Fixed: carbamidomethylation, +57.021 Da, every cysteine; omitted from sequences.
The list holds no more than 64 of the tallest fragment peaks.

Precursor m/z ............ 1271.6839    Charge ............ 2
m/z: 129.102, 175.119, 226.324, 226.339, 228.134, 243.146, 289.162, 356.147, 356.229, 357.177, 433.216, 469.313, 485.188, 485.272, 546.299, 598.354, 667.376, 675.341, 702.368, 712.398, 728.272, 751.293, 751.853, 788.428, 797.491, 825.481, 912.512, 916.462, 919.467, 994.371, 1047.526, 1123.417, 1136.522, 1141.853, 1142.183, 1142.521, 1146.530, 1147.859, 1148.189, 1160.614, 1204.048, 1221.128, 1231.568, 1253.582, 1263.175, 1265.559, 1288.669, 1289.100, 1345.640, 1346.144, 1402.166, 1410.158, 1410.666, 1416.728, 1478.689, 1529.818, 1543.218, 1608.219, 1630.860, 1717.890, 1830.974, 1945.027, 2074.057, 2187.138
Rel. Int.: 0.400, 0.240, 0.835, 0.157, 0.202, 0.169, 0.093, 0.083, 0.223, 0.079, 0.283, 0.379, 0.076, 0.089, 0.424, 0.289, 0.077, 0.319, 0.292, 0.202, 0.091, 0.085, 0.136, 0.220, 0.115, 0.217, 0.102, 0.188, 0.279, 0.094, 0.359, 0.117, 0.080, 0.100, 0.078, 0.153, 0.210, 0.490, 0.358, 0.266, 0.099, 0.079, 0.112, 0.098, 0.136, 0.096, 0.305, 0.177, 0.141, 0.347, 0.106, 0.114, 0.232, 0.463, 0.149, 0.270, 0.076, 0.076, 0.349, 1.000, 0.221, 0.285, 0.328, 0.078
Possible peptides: {"INKIENISTLQQLQMLELGSNR": "99%"}
Precursor mass error: -2.1 ppm
Matched intensity: 57%
Precursor neutral mass: 2541.353 Da
Stretches of unproven order: I1-N2, G19-S20
Assignments:
- 175.119: y1
- 228.134: b2
- 243.146: int NK
- 289.162: y2
- 356.229: b3
- 357.177: int IEN
- 433.216: y4
- 469.313: b4
- 485.272: int NKIE
- 546.299: y5
- 598.354: b5
- 675.341: y6
- 712.398: b6
- 788.428: y7
- 797.491: a7
- 825.481: b7
- 912.512: b8
- 919.467: y8
- 1047.526: y9
- 1160.614: y10
- 1263.175: prec-NH3²⁺
- 1288.669: y11
- 1416.728: y12
- 1529.818: y13
- 1630.860: y14
- 1717.890: y15
- 1830.974: y16
- 1945.027: y17
- 2074.057: y18
- 2187.138: y19

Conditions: The sample comes from Rattus norvegicus. The study asks how androgen deprivation by orchiectomy changes the visual cortex proteome of male Brown Norway rats. It also tests whether brain-targeted estradiol delivery from DHED prodrug eye drops reverses these changes. The discovery comparison is intact (naive) versus orchiectomized rats, n=5 each; a second set compares orchiectomized rats given DHED or vehicle eye drops for 21 days. Recorded for this sample: strain: Brown Norway; material: visual cortex; treatment: orchiectomy. The proteins were cleaved with trypsin. Instrument | Orbitrap Exploris 480.